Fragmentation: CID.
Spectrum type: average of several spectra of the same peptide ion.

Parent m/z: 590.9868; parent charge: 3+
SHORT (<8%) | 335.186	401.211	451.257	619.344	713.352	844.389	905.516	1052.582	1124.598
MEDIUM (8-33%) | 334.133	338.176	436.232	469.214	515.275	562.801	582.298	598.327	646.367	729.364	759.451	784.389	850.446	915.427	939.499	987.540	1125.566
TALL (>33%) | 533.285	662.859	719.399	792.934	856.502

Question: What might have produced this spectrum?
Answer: ADFISLHMPLIPTTSK
P(correct): 99%

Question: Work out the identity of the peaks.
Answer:
ion	m/z
y3	335.186
y4	436.232
y5	533.285
y6	646.367
y7	759.451
y8	856.502
y9	987.540
y10	1124.598
y10 2+	562.801
y11 2+	619.344
y12 2+	662.859
y13 2+	719.399
y14 2+	792.934
y15 2+	850.446
b3	334.133
b7	784.389
b8	915.427
b10	1125.566
y5-H2O	515.275
SLH internal	338.176
ISLH internal	451.257
SLHM internal	469.214

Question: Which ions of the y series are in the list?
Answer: y3, y4, y5, y6, y7, y8, y9, y10, y11, y12, y13, y14 and y15.

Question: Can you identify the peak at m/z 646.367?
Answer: Assignment for m/z 646.367: y6, i.e. the last 6 residues (IPTTSK), charge 1+.

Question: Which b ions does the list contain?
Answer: b3, b7, b8 and b10.